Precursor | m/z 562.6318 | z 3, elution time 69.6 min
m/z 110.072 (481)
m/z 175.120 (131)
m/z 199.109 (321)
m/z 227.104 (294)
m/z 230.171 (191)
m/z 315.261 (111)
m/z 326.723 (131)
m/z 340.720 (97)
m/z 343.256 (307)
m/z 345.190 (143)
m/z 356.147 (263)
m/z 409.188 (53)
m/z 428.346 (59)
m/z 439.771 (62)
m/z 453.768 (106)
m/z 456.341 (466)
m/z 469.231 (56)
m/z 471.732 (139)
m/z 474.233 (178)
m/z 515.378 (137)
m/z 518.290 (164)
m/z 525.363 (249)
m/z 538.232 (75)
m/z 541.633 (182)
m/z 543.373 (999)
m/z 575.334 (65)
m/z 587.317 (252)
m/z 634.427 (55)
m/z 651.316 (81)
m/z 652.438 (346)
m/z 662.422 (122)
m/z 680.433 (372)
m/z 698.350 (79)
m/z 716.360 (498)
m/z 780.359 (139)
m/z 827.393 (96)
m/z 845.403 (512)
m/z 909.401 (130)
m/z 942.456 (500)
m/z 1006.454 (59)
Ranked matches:
1. (+229.16)-LLSHPEEIESM(+15.99)R: 99%
Mods: a TMT 6/10/11-plex tag on the N-terminus and oxidation on M11
Calculated mass: 1684.8657 Da
Mass error: +4.7 ppm
Intensity explained: 91%
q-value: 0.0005
Protein: Monogalactosyldiacylglycerol synthase (Dhaf_4379, B8FVI2)
Organism: Desulfitobacterium hafniense
Measured neutral mass: 1684.874 Da
Annotated peaks:
m/z 110.072 (481) (immonium H)
m/z 175.120 (131) (y1)
m/z 199.109 (321) (internal-PE-CO)
m/z 227.104 (294) (internal-PE)
m/z 230.171 (191) (intact tag)
m/z 315.261 (111) (a1)
m/z 326.723 (131) (none)
m/z 340.720 (97) (b4²⁺)
m/z 343.256 (307) (b1)
m/z 345.190 (143) (y3-CH4SO)
m/z 356.147 (263) (internal-PEE)
m/z 409.188 (53) (y3)
m/z 428.346 (59) (a2)
m/z 439.771 (62) (none)
m/z 453.768 (106) (b6²⁺)
m/z 456.341 (466) (b2)
m/z 469.231 (56) (internal-PEEI)
m/z 471.732 (139) (none)
m/z 474.233 (178) (y4-CH4SO)
m/z 515.378 (137) (a3)
m/z 518.290 (164) (b7²⁺)
m/z 525.363 (249) (b3-H2O)
m/z 538.232 (75) (y4)
m/z 541.633 (182) (none)
m/z 543.373 (999) (b3)
m/z 575.334 (65) (none)
m/z 587.317 (252) (y5-CH4SO)
m/z 634.427 (55) (none)
m/z 651.316 (81) (y5)
m/z 652.438 (346) (a4)
m/z 662.422 (122) (b4-H2O)
m/z 680.433 (372) (b4)
m/z 698.350 (79) (none)
m/z 716.360 (498) (y6-CH4SO)
m/z 780.359 (139) (y6)
m/z 827.393 (96) (none)
m/z 845.403 (512) (y7-CH4SO)
m/z 909.401 (130) (y7)
m/z 942.456 (500) (y8-CH4SO)
m/z 1006.454 (59) (y8)

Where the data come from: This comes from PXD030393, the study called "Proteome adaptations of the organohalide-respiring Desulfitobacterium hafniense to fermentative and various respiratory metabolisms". Species sampled: Desulfitobacterium hafniense DCB-2. Cleavage enzyme: trypsin. The instrument was Orbitrap Fusion Lumos, and the fragmentation method was HCD.